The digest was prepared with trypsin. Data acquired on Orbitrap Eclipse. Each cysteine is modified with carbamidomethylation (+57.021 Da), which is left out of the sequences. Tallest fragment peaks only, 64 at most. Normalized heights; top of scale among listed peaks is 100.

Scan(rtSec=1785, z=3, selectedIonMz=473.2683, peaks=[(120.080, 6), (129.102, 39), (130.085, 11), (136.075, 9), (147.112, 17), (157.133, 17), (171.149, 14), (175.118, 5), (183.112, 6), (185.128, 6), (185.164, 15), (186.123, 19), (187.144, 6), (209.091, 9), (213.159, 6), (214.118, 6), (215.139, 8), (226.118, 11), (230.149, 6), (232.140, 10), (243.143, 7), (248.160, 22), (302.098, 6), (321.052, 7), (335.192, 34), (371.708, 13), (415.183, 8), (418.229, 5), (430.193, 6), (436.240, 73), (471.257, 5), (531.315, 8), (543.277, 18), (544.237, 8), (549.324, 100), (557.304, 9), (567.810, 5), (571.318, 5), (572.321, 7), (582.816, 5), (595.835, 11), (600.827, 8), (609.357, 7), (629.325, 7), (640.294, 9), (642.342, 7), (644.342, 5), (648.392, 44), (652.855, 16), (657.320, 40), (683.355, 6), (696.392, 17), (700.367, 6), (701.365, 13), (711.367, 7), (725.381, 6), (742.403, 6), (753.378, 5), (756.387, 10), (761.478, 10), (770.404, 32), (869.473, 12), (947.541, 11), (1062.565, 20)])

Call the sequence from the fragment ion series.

Converting the precursor at m/z 473.2683 (3+) to neutral mass gives 1416.783 Da.

The y series is read from the C-terminus and starts from water plus a proton (19.018):
y1 147.112: +128.094 = K
y2 248.160: +101.048 = T
y3 335.192: +87.032 = S
y4 436.240: +101.048 = T
y5 549.324: +113.084 = L/I
y6 648.392: +99.068 = V
y7 761.478: +113.086 = L/I
y 947.541: +186.063 = a mass that would fit W, or A + D, or E + G
y 1062.565: +115.024 = D
Beyond the last y ion, up to the whole peptide (MH+): 355.23 = a gap that this step does not resolve

b ladder (N-terminus first), start = proton (1.007):
b 471.257: +470.250 = a gap that this step does not resolve
b 657.320: +186.063 = a mass that would fit W, or A + D, or E + G
b 770.404: +113.084 = L/I
b 869.473: +99.069 = V

Combined: <gap 355.23>D<gap 186.063>LVLTSTK. These steps give only the mass of each gap. L = Leu or Ile.

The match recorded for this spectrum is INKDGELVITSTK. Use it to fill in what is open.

- INK: calculated 355.222, observed 355.23
- GE: calculated 186.064, observed 186.063
Peptide mass: 1416.782 Da (calculated).

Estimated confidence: 0.99
Explained peaks:
  129.102 y1-H2O
  130.085 y1-NH3
  147.112 y1
  185.164 internal LV-CO
  187.144 internal IT-CO
  213.159 internal LV
  215.139 internal IT
  230.149 y2-H2O
  243.143 internal NK
  248.160 y2
  302.098 internal DGE
  335.192 y3
  415.183 internal DGEL
  418.229 y4-H2O
  430.193 internal KDGE
  436.240 y4
  471.257 b4
  531.315 y5-H2O
  549.324 y5
  595.835 y11 2+
  629.325 a6
  640.294 b6-NH3
  644.342 y12-NH3 2+
  648.392 y6
  652.855 y12 2+
  657.320 b6
  753.378 b7-NH3
  761.478 y7
  770.404 b7
  869.473 b8
  947.541 y9
  1062.565 y10